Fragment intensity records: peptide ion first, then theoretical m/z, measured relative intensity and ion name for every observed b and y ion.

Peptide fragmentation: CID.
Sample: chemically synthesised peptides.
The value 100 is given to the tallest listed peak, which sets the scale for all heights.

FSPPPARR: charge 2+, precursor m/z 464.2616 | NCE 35
175.119	8	y1+
235.108	1	b2+
250.159	4	y4++
298.685	14	y5++
347.211	100	y6++
390.727	10	y7++
429.213	2	b4+
499.310	10	y4+
596.363	12	y5+
597.303	4	b6+
693.415	4	y6+
753.404	7	b7+

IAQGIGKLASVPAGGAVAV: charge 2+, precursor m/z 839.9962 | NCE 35
483.293	2	b5+
540.314	2	b6+
641.362	88	y8+
668.409	2	b7+
696.404	7	b16++
740.430	8	y9+
745.938	10	b17++
747.936	2	y17++
781.493	13	b8+
827.462	3	y10+
852.530	12	b9+
898.499	2	y11+
939.562	9	b10+
1011.583	2	y12+
1038.631	100	b11+
1196.700	5	y14+
1206.720	3	b13+
1366.805	1	y16+
1391.801	2	b16+

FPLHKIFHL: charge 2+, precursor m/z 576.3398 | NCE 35
245.128	8	b2+
269.161	8	y2+
358.213	4	b3+
397.737	16	y6++
416.229	6	y3+
454.279	21	y7++
495.271	9	b4+
502.806	38	y8++
510.793	100	b8++
529.313	7	y4+
623.366	5	b5+
657.408	15	y5+
736.450	5	b6+
794.467	25	y6+
883.519	10	b7+
907.551	13	y7+
1004.604	1	y8+
1020.578	3	b8+

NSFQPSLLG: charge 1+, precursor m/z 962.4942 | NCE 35
349.151	3	b3+
477.209	6	b4+
486.292	81	y5+
574.262	1	b5+
614.351	11	y6+
661.294	4	b6+
761.419	8	y7+
774.378	39	b7+
848.451	2	y8+
887.462	100	b8+

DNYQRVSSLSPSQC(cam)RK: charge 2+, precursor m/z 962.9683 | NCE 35
521.199	1	b4+
677.300	4	b5+
775.388	5	y6+
776.369	2	b6+
848.433	4	y14++
862.420	4	y7+
863.401	1	b7+
889.916	24	b15++
905.455	100	y15++
1062.536	2	y9+
1063.517	4	b9+
1149.568	5	y10+
1150.549	6	b10+
1248.636	4	y11+

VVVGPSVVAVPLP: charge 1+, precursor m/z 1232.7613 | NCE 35
452.287	3	b5+
595.381	2	y6+
638.387	3	b7+
737.456	6	b8+
808.493	34	b9+
907.561	100	b10+
1004.614	2	b11+
1117.698	37	b12+

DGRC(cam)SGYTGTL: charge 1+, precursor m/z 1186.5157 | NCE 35
796.304	1	b7+
954.373	1	b9+
1014.467	3	y9+
1055.421	4	b10+
1071.489	100	y10+

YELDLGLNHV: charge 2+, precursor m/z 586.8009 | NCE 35
255.145	2	y2+
293.113	58	b2+
369.188	9	y3+
406.197	12	b3+
440.748	3	y8++
482.272	10	y4+
505.269	3	y9++
521.224	26	b4+
528.261	23	b9++
539.294	62	y5+
634.308	19	b5+
652.378	29	y6+
691.330	6	b6+
767.405	40	y7+
804.414	6	b7+
880.489	100	y8+
918.457	1	b8+
1009.531	4	y9+
1055.516	1	b9+

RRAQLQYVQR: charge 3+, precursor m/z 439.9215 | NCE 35
157.108	7	b2++
175.119	36	y1+
192.627	3	b3++
201.627	4	y3++
256.656	11	b4++
283.158	6	y4++
303.178	20	y2+
313.210	19	b2+
347.188	4	y5++
377.228	46	b6++
384.247	14	b3+
402.246	50	y3+
403.730	11	y6++
458.759	72	b7++
467.759	7	y7++
503.277	2	y8++
508.293	61	b8++
512.305	2	b4+
565.309	100	y4+
572.323	72	b9++
581.328	54	y9++
625.389	3	b5+
693.368	20	y5+
753.448	1	b6+
806.452	7	y6+
916.511	2	b7+
934.510	3	y7+
1005.548	4	y8+
1015.580	2	b8+

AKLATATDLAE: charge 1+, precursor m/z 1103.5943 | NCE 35
384.261	1	b4+
485.308	3	b5+
556.345	9	b6+
657.393	8	b7+
720.341	3	y7+
772.420	32	b8+
791.378	2	y8+
885.504	58	b9+
904.462	3	y9+
956.541	100	b10+